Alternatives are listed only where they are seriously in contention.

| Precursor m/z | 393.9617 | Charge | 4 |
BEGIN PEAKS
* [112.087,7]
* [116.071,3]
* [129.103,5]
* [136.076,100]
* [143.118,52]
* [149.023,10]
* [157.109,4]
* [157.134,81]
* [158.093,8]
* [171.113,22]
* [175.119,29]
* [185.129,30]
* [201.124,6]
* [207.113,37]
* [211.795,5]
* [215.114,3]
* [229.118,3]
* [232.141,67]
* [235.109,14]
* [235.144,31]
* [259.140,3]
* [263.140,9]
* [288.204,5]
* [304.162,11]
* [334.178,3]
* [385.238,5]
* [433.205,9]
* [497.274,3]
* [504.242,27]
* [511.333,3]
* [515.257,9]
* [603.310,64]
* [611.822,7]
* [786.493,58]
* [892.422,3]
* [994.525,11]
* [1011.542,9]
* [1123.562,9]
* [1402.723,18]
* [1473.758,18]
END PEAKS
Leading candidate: VAYVEPSRRPADGR
Confidence: 99%
Modifications: none; Formula: C67H109N23O21; Intensity explained: 60%; Cleavages seen: 7 of 13; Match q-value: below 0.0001; Species: Bacillus subtilis; Residues whose order the peaks leave open: V4-E5, P6-R9, P10-D12
Fragment annotation:
112.087 → immonium R-NH3
136.076 → immonium Y
143.118 → a2
157.109 → y1-H2O
158.093 → y1-NH3
171.113 → b2
175.119 → y1
201.124 → int. VE-CO
207.113 → int. AY-CO
215.114 → y2-NH3
229.118 → int. VE
232.141 → y2
235.109 → int. AY
235.144 → int. YV-CO
263.140 → int. YV
334.178 → b3
497.274 → y9-H2O++
515.257 → y5
611.822 → y11-NH3++
994.525 → y9-NH3
1011.542 → y9
1123.562 → y10-NH3
1402.723 → y12
1473.758 → y13

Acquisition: This sample is of Bacillus subtilis subsp. subtilis str. 168 origin. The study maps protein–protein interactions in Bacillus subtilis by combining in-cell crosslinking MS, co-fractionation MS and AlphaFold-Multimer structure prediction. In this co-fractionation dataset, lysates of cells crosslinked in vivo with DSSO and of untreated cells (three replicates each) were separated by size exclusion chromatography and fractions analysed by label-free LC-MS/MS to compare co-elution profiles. The sample was digested using trypsin. Instrument used: Q Exactive.